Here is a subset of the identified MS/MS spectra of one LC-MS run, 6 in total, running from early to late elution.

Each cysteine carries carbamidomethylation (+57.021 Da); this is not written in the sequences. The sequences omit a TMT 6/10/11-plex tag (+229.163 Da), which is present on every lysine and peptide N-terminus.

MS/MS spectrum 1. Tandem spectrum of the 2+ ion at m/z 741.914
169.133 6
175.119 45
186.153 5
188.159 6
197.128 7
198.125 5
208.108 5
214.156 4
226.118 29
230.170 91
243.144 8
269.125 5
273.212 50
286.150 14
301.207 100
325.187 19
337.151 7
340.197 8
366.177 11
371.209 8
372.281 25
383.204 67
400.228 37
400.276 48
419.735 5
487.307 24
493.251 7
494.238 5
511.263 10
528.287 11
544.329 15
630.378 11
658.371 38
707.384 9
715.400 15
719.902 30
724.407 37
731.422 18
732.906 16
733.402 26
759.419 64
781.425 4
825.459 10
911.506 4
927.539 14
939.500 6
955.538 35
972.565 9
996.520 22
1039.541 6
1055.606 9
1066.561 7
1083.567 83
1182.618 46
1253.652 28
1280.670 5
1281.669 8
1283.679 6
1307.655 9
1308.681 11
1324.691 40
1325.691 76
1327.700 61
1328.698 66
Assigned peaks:
175.119: y1
400.228: y3
528.287: y4
724.407: y6
825.459: y7
939.500: y8
996.520: y9
1182.618: y11
301.207: b1
400.276: b2
487.307: b3
544.329: b4
658.371: b5
759.419: b6
955.538: b8
286.150: y2-17
383.204: y3-17
511.263: y4-17
707.384: y6-17
1066.561: b9-17
273.212: a1
372.281: a2
630.378: a5
731.422: a6
927.539: a8
732.906: parent-18(2+)
733.402: parent-17(2+)
169.133: int. PV-28
197.128: int. PV
198.125: int. QP-28
226.118: int. QP
325.187: int. PVQ
230.170: tag ion
Proposed peptide: AVSGNTPVQPQR [very high]
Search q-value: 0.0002 | Organism: Mus musculus | Residues the ladder does not order: P7-V8, P10-Q11

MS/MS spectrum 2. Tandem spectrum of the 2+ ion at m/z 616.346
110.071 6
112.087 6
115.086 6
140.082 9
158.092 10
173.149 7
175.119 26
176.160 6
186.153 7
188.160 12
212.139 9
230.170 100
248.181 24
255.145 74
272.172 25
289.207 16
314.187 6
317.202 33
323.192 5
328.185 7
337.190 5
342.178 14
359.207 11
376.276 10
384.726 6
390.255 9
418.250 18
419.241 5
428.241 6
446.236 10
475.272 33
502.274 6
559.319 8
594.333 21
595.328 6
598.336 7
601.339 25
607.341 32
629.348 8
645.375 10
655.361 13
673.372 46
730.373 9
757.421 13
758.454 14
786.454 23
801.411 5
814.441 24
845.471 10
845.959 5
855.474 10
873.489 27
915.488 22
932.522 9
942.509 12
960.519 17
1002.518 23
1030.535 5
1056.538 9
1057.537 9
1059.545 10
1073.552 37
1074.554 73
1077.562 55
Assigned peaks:
175.119: y1
272.172: y2
359.207: y3
446.236: y4
559.319: y5
757.421: y7
814.441: y8
915.488: y9
317.202: b1
418.250: b2
475.272: b3
673.372: b5
786.454: b6
873.489: b7
960.519: b8
158.092: y1-17
255.145: y2-17
342.178: y3-17
655.361: b5-18
855.474: b7-18
942.509: b8-18
289.207: a1
390.255: a2
645.375: a5
932.522: a8
607.341: parent-18(2+)
112.087: immonium R-17
230.170: tag ion
Proposed peptide: STGPTLSSPR [very high]
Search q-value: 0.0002 | Organism: Mus musculus | Residues the ladder does not order: P4-T5

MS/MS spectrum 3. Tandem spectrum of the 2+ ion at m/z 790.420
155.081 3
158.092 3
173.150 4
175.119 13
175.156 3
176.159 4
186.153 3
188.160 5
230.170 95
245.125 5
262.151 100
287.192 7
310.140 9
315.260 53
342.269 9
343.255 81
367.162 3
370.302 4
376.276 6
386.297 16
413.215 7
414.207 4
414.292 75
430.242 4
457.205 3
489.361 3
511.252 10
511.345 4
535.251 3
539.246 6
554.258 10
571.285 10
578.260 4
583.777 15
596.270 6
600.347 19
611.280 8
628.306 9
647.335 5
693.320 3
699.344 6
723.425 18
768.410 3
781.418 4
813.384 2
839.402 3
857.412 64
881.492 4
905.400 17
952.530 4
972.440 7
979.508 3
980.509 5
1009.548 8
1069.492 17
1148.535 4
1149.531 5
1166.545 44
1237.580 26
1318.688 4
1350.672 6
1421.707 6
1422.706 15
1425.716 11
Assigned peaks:
175.119: y1
262.151: y2
571.285: y5
628.306: y6
699.344: y7
857.412: y9
972.440: y10
1069.492: y11
535.251: y11(2+)
1166.545: y12
583.777: y12(2+)
1237.580: y13
343.255: b1
414.292: b2
511.345: b3
723.425: b5
881.492: b7
952.530: b8
1009.548: b9
1318.688: b12
158.092: y1-17
245.125: y2-17
457.205: y4-17
554.258: y5-17
611.280: y6-17
839.402: y9-18
1148.535: y12-18
315.260: a1
386.297: a2
781.418: parent-18(2+)
155.081: int. GP
310.140: int. PPD
367.162: int. PPDG
539.246: int. PPDGTA
230.170: tag ion
1149.531: y12-18 isotope
Proposed peptide: IAPPDGTAGPPDSR [very high]
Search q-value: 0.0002 | Organism: Mus musculus | Residues the ladder does not order: G6-T7, P10-D12

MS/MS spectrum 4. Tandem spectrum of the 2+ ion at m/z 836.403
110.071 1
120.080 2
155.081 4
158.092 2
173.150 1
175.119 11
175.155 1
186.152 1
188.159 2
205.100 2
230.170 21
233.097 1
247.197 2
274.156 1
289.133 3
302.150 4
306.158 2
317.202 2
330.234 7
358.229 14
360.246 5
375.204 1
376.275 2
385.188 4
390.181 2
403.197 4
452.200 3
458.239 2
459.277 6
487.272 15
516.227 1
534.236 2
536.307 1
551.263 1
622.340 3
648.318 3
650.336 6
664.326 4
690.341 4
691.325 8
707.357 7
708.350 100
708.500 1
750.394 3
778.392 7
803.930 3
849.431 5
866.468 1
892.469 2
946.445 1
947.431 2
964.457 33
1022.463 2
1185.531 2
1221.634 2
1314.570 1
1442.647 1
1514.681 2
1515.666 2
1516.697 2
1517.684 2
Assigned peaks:
175.119: y1
306.158: y2
708.350: y6
1022.463: y10
1185.531: y11
1314.570: y12
358.229: b1
487.272: b2
650.336: b3
707.357: b4
778.392: b5
849.431: b6
964.457: b7
158.092: y1-17
289.133: y2-17
390.181: y3-17
691.325: y6-17
946.445: b7-18
947.431: b7-17
330.234: a1
459.277: a2
622.340: a3
750.394: a5
155.081: int. PG
205.100: int. TM-28
233.097: int. TM
302.150: int. PGF
403.197: int. PGFT
534.236: int. PGFTM
120.080: immonium F
230.170: tag ion
Proposed peptide: QEYGAADPGFTMR [very high]
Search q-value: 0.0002 | Residues the ladder does not order: P8-T11

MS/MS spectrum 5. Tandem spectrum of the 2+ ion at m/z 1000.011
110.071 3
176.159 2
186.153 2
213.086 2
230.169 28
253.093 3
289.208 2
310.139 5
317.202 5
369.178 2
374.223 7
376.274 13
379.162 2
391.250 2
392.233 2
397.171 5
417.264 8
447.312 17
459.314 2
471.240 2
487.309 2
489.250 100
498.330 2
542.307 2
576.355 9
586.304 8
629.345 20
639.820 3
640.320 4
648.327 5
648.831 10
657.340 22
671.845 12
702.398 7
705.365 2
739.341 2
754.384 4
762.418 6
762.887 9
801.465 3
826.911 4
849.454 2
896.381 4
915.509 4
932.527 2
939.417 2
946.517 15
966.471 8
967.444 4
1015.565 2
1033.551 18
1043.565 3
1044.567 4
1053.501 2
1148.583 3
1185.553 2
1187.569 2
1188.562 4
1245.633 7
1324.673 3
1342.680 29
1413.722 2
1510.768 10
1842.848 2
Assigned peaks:
376.274: y1
447.312: y2
576.355: y3
946.517: y6
1033.551: y7
1148.583: y8
1245.633: y9
1342.680: y10
671.845: y10(2+)
1413.722: y11
1510.768: y12
317.202: b1
374.223: b2
489.250: b3
586.304: b4
657.340: b5
966.471: b8
1053.501: b9
1324.673: y10-18
471.240: b3-18
289.208: a1
629.345: a5
213.086: int. DP
310.139: int. PPD
397.171: int. PPDS
230.169: tag ion
Proposed peptide: SGDPAPPDSPSWEAK [very high]
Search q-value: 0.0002 | Organism: Mus musculus | Residues the ladder does not order: P10-W12

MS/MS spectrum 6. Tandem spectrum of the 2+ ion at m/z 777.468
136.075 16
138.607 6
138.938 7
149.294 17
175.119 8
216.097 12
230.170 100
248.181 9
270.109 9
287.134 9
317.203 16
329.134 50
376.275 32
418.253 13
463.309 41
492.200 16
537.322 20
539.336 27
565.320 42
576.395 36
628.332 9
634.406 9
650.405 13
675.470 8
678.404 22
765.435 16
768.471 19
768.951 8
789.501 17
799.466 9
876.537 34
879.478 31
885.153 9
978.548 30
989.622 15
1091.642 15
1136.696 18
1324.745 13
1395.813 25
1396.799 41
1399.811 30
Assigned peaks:
376.275: y1
463.309: y2
576.395: y3
789.501: y5
876.537: y6
989.622: y7
1136.696: y8
317.203: b1
418.253: b2
565.320: b3
678.404: b4
765.435: b5
879.478: b6
978.548: b7
1091.642: b8
537.322: a3
650.405: a4
768.471: parent-18(2+)
768.951: parent-17(2+)
230.170: tag ion
Proposed peptide: STFISNVLSK [very high]
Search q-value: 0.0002 | Organism: Mus musculus | Residues the ladder does not order: none

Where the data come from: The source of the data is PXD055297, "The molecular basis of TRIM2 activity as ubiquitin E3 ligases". Organisms in this study: Homo sapiens and Mus musculus. The study identifies ubiquitination substrates of the E3 ligase TRIM2 with ubiquitin-specific proximity labelling and TMT proteomics in transfected HEK293-T cells, maps TMEM106B ubiquitination sites and interactors, and profiles the full proteome of wild type versus TRIM2/TRIM3 double knockout mouse stem cell-derived neurons. Sample details: method: TMT isobaric labelling, high pH reversed-phase fractionation, nanoLC-MS/MS DDA; fraction: fraction 7. Digestion: trypsin. Fragmentation was done with HCD.